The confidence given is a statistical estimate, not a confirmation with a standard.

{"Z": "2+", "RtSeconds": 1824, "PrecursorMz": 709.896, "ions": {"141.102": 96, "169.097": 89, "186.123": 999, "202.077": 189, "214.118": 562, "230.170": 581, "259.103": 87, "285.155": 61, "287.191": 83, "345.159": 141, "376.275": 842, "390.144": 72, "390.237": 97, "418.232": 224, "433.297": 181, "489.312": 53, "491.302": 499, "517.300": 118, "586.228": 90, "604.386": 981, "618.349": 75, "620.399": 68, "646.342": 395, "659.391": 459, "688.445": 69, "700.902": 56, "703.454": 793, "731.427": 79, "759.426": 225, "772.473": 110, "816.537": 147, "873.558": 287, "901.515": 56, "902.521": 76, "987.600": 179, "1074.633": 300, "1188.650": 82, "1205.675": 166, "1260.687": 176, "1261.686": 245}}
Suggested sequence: NVMSNGLVLDK(tmt) 99%
Elemental formula: C58[13C]4H108N15[15N]O19S
Calculated monoisotopic mass: 1417.7802 Da
Cleavages seen: 9 of 10
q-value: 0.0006
Stretches of unproven order: N1-V2
What each peak is: 186.123 [a2] | 214.118 [b2] | 230.170 [tag ion] | 259.103 [int. SNG] | 285.155 [int. NGL] | 345.159 [b3] | 376.275 [y1] | 390.144 [int. MSNG] | 491.302 [y2] | 586.228 [b6-NH3] | 604.386 [y3] | 703.454 [y4] | 816.537 [y5] | 873.558 [y6] | 987.600 [y7] | 1074.633 [y8] | 1188.650 [y9-NH3] | 1205.675 [y9]

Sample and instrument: Sampled organism(s): Chryseobacterium sp. P567. Cells lysed in 8 M urea/1% SDS with sonication, BCA quantified, reduced, alkylated, digested; peptides TMT-labelled, pooled, fractionated by high-pH C18 UPLC; fractions analysed on Orbitrap Exploris 480. Sample conditions: strain: WX1; material: cells; time: 24 h; medium: doxycycline degradation medium. Cleavage enzyme: trypsin. Mass spectrometer Orbitrap Exploris 480, fragmentation HCD.